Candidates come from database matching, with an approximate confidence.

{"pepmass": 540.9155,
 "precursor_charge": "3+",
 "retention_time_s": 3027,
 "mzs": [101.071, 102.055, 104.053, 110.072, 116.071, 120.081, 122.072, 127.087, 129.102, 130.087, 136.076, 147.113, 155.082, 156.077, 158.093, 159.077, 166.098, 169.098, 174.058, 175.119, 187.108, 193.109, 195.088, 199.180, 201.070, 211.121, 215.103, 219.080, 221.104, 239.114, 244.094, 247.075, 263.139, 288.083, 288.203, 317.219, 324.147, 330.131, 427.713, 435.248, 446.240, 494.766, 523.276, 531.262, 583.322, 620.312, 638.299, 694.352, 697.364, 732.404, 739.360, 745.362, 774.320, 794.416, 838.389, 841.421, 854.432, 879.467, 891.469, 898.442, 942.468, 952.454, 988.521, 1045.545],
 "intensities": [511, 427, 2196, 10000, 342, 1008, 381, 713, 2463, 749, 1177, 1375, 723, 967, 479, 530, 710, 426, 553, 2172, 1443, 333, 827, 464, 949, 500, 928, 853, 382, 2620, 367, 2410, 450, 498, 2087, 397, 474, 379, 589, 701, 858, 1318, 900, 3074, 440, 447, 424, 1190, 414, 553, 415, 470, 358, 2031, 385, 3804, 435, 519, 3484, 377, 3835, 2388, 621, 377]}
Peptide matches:
* MDVDDGPPPNHEGIK, near certain, 99%
Modified residues: none
Formula: C68H105N19O25S
Calculated monoisotopic mass: 1619.7250 Da
Mass error: -0.2 ppm
Share of listed intensity explained: 44%
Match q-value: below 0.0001
Protein match: AAA+ ATPase domain-containing protein (DPMN_057700, A0A9D4C0Q5)
Neutral mass: 1619.725 Da
Annotated peaks:
147.113 y1
317.219 y3
583.322 y5
697.364 y6
794.416 y7
891.469 y8
446.240 y8++
988.521 y9
494.766 y9++
1045.545 y10
523.276 y10++
638.299 y12++
247.075 b2
129.102 y1-H2O
130.087 y1-NH3
219.080 a2
288.083 int. DDG
330.131 int. DVD
102.055 imm. E
104.053 imm. M
110.072 imm. H

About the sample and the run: The sample was prepared from Dreissena rostriformis bugensis. Conditions of this sample: material: digestive gland. The protease here was trypsin. Mass spectrometer: Q Exactive HF-X.